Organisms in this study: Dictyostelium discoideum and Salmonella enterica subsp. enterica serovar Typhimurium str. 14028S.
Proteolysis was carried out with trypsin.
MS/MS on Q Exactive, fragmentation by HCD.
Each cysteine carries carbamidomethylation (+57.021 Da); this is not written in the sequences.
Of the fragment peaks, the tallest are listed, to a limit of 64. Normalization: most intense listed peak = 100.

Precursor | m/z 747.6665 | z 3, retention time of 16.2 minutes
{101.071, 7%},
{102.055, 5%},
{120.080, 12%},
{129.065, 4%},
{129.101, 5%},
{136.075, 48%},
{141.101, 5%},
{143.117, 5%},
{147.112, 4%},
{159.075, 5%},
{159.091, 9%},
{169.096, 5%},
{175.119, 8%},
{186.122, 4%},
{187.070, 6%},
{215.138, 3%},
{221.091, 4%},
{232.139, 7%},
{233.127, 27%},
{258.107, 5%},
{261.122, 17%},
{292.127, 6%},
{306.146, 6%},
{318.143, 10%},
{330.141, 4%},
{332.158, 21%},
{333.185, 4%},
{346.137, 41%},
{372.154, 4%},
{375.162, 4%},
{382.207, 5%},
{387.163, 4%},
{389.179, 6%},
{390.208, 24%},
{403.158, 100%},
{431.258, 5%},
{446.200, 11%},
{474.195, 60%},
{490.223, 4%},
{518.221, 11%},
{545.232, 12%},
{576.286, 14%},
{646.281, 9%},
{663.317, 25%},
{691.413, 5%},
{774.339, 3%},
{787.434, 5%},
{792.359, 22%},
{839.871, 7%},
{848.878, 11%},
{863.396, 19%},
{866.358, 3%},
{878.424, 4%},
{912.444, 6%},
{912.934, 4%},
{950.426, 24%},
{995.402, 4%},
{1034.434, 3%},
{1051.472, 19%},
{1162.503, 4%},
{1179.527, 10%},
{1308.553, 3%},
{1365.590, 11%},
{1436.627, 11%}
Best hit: (pyro)-QAYGAAPYAGEQTSAESWGTGR
Probability: 0.99
PTMs: cyclisation to pyroglutamate on the N-terminus | Molecular formula: C97H137N27O35 | Calculated monoisotopic mass: 2239.9770 Da | Cleavages seen: 17 of 21 | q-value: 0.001 | From protein: Large ribosomal subunit protein uL4 (rpl4, Q54Z69) | Protein's organism: Dictyostelium discoideum | Observed mass: 2239.978 Da
Marked peaks: imm. Q (101.071), imm. E (102.055), internal GA (129.065), imm. Y (136.075), internal AP-CO (141.101), internal SA (159.075), imm. W (159.091), internal AP (169.096), y1 (175.119), internal GE (187.070), internal YG (221.091), y2 (232.139), internal PY-CO (233.127), internal EQ (258.107), internal PY (261.122), internal AYG (292.127), a3 (318.143), y6²⁺ (332.158), y3 (333.185), b3 (346.137), a4 (375.162), internal PYAG (389.179), y4 (390.208), b4 (403.158), a5 (446.200), b5 (474.195), internal PYAGE (518.221), b6 (545.232), y5 (576.286), y12-NH3²⁺ (646.281), y6 (663.317), y7 (792.359), y16-H2O²⁺ (839.871), y16²⁺ (848.878), y8 (863.396), y9 (950.426), y10 (1051.472), y11-NH3 (1162.503), y11 (1179.527), y13 (1365.590), y14 (1436.627)